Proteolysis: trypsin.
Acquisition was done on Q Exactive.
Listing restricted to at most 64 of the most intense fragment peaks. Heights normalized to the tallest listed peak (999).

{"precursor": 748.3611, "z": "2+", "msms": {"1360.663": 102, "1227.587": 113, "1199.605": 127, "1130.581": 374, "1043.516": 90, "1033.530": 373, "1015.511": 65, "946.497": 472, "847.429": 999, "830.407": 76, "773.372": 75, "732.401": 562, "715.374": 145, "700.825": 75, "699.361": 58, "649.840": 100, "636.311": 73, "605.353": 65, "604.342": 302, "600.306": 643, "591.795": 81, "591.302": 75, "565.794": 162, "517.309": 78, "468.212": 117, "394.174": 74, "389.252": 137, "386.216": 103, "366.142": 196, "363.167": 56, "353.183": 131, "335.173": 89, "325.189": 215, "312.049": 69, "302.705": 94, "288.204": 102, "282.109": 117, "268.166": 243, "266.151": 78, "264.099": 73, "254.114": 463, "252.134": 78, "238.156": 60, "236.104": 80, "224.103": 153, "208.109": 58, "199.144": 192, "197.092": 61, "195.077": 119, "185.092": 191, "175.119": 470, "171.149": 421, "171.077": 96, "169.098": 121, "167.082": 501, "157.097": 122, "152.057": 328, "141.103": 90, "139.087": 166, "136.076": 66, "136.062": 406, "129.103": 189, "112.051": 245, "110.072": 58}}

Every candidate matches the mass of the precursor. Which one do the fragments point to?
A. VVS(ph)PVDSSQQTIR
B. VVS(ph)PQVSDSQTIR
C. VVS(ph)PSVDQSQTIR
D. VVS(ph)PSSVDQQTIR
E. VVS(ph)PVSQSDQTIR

C. The b and y ion matches total 10 for A, 10 for B, 13 for C, 10 for D and 10 for E.

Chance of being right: 99%
Fragment assignments: 847.429 y7; 600.306 y11-H3PO4(2+); 732.401 y6; 167.082 int. PS-H2O; 946.497 y8; 175.119 y1; 171.149 a2; 1130.581 y10; 1033.530 y9; 604.342 y5; 268.166 b3-H3PO4; 366.142 b3; 199.144 b2; 185.092 int. PS; 565.794 y10(2+); 715.374 y6-NH3; 389.252 y3; 1199.605 y11-H3PO4; 157.097 int. PS-CO; 288.204 y2; 649.840 y12-H3PO4(2+); 517.309 y4; 830.407 y7-NH3; 1015.511 y9-H2O